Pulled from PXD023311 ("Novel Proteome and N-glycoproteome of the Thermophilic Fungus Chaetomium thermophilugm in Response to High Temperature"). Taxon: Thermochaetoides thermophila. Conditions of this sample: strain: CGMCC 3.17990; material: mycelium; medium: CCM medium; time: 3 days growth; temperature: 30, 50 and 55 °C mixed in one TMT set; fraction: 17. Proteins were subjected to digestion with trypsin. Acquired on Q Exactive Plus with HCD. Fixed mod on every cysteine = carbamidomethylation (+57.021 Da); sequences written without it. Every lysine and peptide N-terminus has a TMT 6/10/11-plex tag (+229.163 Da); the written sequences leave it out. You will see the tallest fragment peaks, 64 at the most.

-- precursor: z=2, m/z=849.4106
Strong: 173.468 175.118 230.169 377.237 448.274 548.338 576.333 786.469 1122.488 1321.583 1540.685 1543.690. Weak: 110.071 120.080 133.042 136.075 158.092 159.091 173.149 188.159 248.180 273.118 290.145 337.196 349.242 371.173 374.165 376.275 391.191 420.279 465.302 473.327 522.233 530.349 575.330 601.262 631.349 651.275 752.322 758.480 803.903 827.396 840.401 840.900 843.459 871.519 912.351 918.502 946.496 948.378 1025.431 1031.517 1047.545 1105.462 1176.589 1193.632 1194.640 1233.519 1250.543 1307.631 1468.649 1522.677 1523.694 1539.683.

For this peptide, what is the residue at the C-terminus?
Arginine [R].

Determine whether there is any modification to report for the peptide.
None to report.

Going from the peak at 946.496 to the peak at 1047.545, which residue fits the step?
A gap of 101.049 fits threonine (T), residue mass 101.048.

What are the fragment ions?
F immonium at 120.080, C(cam) immonium at 133.042, y1-NH3 at 158.092, y1 at 175.118, tag ion at 230.169, y2-NH3 at 273.118, y2 at 290.145, a1 at 349.242, internal PLC at 371.173, y3-NH3 at 374.165, b1 at 377.237, y3 at 391.191, a2 at 420.279, b2 at 448.274, y4 at 522.233, a3 at 548.338, b3 at 576.333, internal PLCTE at 601.262, y5 at 651.275, y6 at 752.322, b5 at 786.469, p-H2O^2+ at 840.401, p-NH3^2+ at 840.900, y7 at 912.351, a6 at 918.502, b6 at 946.496, y8 at 1025.431, b7 at 1047.545, y9-NH3 at 1105.462, y9 at 1122.488, b8 at 1176.589, y10-NH3 at 1233.519, y10 at 1250.543, b9 at 1307.631, y11 at 1321.583, b11 at 1523.694

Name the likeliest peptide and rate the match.
FAQPLCTEMTDR 99%

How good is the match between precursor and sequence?
Expected m/z 849.4131; deviation -2.9 ppm.

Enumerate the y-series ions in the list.
y1, y2, y3, y4, y5, y6, y7, y8, y9, y10 and y11.

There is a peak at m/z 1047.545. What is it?
The peak at m/z 1047.545 is the ion b7, which here means the first 7 residues (FAQPLCT), charge 1+.

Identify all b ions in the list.
b1, b2, b3, b5, b6, b7, b8, b9 and b11.